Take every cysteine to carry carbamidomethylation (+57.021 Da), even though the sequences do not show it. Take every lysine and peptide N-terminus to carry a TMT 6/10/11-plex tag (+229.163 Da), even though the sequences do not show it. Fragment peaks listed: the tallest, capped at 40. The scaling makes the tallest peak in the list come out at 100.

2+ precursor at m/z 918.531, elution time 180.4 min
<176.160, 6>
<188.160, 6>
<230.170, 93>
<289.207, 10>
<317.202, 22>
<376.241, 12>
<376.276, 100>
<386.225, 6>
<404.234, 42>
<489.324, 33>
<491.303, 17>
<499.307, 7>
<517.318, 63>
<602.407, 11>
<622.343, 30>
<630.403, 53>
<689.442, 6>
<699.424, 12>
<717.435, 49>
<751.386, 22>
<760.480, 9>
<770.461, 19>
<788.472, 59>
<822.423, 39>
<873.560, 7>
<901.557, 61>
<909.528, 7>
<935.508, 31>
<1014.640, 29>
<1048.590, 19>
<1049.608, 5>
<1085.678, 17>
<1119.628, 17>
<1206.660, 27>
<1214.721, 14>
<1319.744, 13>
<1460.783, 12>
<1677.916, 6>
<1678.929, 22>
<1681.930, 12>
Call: SSLLSALLAEMDK (0.99)
Modifications: only the fixed ones | Chemical formula: C75[13C]8H144N16[15N]2O25S | Bonds covered: 12 of 12 | Protein match: Multidrug resistance-associated protein 1 (ABCC1, P33527) | Location: 685-697 | Precursor neutral mass: 1835.047 Da
Peak annotations:
230.17	intact tag
289.21	a1+
317.20	b1+
376.24	a2+
376.28	y1+
386.23	b2-H2O+
404.23	b2+
489.32	a3+
491.30	y2+
499.31	b3-H2O+
517.32	b3+
602.41	a4+
622.34	y3+
630.40	b4+
689.44	a5+
699.42	b5-H2O+
717.44	b5+
751.39	y4+
760.48	a6+
770.46	b6-H2O+
788.47	b6+
822.42	y5+
873.56	a7+
901.56	b7+
909.53	precursor-H2O++
935.51	y6+
1014.64	b8+
1048.59	y7+
1085.68	b9+
1119.63	y8+
1206.66	y9+
1214.72	b10+
1319.74	y10+
1460.78	b12+

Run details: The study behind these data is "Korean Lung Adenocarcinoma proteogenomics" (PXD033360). Sample origin: Homo sapiens. The sample: material: lung tissue; clinical group: never-smoker lung adenocarcinoma without EGFR or ALK alteration; extract: tryptic peptides, high-pH reversed-phase fraction, global proteome; fraction: 23. Enzyme: trypsin. Measured on Q Exactive (HCD).